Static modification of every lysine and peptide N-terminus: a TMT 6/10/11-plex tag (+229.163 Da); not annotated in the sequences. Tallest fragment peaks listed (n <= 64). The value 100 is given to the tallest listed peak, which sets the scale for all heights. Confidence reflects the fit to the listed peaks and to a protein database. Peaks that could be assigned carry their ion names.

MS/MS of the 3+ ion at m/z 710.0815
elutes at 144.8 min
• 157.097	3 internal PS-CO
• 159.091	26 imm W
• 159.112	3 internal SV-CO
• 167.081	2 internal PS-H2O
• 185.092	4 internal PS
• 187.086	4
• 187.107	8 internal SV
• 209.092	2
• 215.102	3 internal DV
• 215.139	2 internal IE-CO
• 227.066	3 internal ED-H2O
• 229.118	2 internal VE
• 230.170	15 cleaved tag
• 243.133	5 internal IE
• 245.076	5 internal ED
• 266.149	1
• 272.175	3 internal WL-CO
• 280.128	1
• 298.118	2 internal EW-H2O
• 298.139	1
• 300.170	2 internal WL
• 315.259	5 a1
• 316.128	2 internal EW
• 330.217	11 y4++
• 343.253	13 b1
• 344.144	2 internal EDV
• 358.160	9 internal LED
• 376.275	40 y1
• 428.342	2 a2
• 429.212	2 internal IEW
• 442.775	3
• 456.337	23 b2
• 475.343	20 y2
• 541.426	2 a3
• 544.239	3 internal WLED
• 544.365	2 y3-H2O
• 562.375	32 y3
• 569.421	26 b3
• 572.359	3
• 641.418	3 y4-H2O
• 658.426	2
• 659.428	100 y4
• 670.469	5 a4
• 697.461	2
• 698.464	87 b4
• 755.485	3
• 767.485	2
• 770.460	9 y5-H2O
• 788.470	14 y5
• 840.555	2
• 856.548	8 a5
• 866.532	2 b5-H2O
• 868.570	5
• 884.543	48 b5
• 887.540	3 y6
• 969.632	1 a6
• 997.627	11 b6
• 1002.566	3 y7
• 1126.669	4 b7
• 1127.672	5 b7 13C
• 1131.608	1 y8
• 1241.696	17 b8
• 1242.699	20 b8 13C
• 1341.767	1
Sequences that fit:
- ILIEWLEDVEPSVK - 0.99
Modified residues: only the fixed ones; Molecular formula: C94[13C]8H164N18[15N]2O28; Error: -0.3 ppm; Protein: Muscle-specific protein 300 kDa (Msp300, M9MRD1); Position in protein: 5910-5923; Taxon: Drosophila melanogaster; Precursor neutral mass: 2127.223 Da; Order taken from the database: none

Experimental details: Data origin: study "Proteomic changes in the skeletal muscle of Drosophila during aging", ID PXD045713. Organism of origin: Drosophila melanogaster. Sample details: run type: fraction series; strain: w1118; material: thorax (skeletal muscle), male; mixed conditions: age 1 week and 8 weeks; fraction: 3. The digest was prepared with trypsin. MS instrument: Orbitrap Fusion | fragmentation: HCD.